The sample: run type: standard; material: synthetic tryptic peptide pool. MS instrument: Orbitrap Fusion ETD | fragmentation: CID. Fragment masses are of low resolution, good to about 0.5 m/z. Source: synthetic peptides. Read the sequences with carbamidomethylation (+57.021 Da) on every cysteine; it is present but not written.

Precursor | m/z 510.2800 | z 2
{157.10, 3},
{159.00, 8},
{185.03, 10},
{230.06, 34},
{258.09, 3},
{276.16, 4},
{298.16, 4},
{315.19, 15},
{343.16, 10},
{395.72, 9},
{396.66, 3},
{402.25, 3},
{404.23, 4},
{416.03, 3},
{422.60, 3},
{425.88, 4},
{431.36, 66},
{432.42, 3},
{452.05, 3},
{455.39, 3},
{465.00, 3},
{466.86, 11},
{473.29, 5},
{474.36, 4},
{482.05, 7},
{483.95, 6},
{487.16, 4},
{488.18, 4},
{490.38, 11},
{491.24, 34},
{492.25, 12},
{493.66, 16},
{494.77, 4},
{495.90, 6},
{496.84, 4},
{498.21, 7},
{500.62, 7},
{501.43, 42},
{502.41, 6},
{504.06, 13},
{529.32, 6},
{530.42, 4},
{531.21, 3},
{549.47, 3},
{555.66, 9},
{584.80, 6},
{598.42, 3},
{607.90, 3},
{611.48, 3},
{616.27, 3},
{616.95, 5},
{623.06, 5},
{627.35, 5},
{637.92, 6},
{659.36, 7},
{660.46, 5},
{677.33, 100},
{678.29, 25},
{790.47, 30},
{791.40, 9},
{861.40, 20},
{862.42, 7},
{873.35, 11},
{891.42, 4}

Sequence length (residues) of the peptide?
9 amino acid residues.

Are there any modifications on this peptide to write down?
No.

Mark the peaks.
276.16: y2; 404.23: y3; 491.24: y4; 677.33: y5; 790.47: y6; 395.72: y6++; 861.40: y7; 431.36: y7++; 466.86: y8++; 230.06: b3; 343.16: b4; 529.32: b5; 616.27: b6; 873.35: b8; 258.09: y2-H2O; 473.29: y4-H2O; 659.36: y5-H2O; 315.19: a4; 501.43: precursor-H2O++; 492.25: y4 isotope; 678.29: y5 isotope; 791.40: y6 isotope; 862.42: y7 isotope

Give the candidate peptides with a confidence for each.
SAAIWSKEK - 0.99

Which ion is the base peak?
It is y5 at m/z 677.33: the last 5 residues (WSKEK), charge 1+.

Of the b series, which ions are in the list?
b3, b4, b5, b6 and b8.

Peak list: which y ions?
y2, y3, y4, y5, y6, y7 and y8.

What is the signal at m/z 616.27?
Peak m/z 616.27 -> b6: the first 6 residues (SAAIWS), charge 1+.